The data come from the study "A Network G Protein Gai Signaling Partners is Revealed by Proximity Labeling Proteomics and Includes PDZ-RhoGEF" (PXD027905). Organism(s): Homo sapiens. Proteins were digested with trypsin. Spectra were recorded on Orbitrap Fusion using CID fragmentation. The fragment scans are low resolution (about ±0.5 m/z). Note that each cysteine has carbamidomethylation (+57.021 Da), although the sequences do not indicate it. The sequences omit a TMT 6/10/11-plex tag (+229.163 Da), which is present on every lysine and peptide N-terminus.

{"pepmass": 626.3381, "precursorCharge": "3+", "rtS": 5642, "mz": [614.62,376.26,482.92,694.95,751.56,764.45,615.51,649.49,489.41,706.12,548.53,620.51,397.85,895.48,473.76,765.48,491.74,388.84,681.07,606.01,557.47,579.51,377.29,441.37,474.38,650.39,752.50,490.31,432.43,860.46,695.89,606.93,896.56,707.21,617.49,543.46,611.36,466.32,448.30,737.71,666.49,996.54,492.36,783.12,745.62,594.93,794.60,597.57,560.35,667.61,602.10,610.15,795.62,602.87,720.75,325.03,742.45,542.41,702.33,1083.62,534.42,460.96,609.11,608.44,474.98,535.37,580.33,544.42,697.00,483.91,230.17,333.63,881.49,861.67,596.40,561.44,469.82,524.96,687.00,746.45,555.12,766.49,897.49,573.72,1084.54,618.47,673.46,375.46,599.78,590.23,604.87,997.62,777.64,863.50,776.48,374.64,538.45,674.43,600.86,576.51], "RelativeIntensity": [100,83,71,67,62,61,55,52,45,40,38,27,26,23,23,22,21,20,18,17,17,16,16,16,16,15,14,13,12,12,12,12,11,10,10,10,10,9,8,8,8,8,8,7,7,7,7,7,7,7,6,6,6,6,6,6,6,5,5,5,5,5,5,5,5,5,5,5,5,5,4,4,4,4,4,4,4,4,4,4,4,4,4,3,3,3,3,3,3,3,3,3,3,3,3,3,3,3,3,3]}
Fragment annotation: 376.26 [y1]; 489.41 [y2]; 649.49 [y3]; 764.45 [y4]; 895.48 [y5]; 996.54 [y6]; 1083.62 [y7]; 542.41 [y7++]; 706.12 [y10++]; 466.32 [b2]; 579.51 [b3]; 666.49 [b4]; 794.60 [b5]; 397.85 [b5++]; 881.49 [b6]; 441.37 [b6++]; 491.74 [b7++]; 557.47 [b8++]; 614.62 [b9++]; 694.95 [b10++]; 751.56 [b11++]; 776.48 [b5-H2O]; 863.50 [b6-H2O]; 432.43 [b6-H2O++]; 482.92 [b7-H2O++]; 548.53 [b8-H2O++]; 606.01 [b9-H2O++]; 448.30 [b2-H2O or y5++]; 620.51 [precursor-H2O+++]; 377.29 [y1 M+1]; 490.31 [y2 M+1]; 580.33 [b3 M+1]; 650.39 [y3 M+1]; 765.48 [y4 M+1]; 896.56 [y5 M+1]; 997.62 [y6 M+1]; 1084.54 [y7 M+1]
Candidate: VHISQSTMDCLK
Probability: 99%
Runners-up: n/a
Formula: C74[13C]8H139N19[15N]2O24S2
Explained intensity: 67%
Bond coverage: 10 of 11